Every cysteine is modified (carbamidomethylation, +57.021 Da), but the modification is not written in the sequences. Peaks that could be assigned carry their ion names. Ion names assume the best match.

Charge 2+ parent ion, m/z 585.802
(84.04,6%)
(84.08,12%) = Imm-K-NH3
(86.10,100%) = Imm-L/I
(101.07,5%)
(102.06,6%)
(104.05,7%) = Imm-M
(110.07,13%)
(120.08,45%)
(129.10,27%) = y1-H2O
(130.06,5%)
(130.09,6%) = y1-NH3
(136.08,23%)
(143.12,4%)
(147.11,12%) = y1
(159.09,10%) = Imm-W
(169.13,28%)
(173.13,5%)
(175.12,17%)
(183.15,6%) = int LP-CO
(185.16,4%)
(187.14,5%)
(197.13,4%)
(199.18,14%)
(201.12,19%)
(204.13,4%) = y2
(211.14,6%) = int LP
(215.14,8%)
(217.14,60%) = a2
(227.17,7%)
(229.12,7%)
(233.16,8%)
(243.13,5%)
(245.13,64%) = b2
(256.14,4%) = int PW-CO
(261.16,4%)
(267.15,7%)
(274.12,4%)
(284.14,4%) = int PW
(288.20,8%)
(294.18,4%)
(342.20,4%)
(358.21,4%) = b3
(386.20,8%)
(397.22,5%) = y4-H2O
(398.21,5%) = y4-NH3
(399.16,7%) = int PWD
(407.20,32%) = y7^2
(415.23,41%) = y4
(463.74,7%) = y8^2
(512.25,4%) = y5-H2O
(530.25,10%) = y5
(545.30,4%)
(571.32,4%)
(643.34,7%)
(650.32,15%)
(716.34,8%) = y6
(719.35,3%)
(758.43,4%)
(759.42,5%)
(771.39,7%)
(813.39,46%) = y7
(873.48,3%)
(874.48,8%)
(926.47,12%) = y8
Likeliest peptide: IMLPWDPNGK [0.99]
Modifications: none; Chemical formula: C54H83N13O14S; Matched intensity: 60%; Backbone bonds with an ion: 7 of 9; Protein match: 40S ribosomal protein S3 (100114225, A0A7M7GAL4); Protein's organism: Nasonia vitripennis; Order taken from the database: I1-M2, P7-N8

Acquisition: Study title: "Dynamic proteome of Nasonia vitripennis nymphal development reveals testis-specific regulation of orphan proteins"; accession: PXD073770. The sample analysed here came from Nasonia vitripennis. The enzyme used for digestion was trypsin. MS instrument: Q Exactive HF.